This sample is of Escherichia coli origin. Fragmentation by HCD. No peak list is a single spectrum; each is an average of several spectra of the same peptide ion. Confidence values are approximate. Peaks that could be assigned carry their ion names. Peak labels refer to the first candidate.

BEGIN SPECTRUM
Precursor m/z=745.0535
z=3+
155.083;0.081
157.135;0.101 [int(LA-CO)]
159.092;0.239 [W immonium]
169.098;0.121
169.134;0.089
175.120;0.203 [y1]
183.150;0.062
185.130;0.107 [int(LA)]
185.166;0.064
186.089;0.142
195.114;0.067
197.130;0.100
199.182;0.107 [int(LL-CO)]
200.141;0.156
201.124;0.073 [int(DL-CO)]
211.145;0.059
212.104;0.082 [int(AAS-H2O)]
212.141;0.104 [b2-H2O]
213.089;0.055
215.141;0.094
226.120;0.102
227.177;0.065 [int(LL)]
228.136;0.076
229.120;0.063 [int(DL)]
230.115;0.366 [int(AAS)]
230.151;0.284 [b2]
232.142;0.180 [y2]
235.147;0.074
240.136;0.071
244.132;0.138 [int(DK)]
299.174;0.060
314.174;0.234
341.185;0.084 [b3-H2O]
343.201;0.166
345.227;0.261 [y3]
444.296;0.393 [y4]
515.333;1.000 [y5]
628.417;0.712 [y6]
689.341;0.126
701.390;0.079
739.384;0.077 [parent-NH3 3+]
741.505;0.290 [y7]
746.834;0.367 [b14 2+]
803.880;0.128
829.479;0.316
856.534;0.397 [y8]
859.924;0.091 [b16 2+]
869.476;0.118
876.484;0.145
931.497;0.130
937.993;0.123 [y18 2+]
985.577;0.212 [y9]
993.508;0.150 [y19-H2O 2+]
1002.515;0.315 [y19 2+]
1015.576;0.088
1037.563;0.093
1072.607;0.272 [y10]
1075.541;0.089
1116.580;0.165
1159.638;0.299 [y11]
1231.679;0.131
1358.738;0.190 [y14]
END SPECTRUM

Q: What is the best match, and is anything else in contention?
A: TKESDKWGAASSEDLLAVIGR
Confidence: 99%
Other candidates: none

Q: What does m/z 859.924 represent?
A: That's b16 2+ at m/z 859.924, in other words the first 16 residues (TKESDKWGAASSEDLL), charge 2+.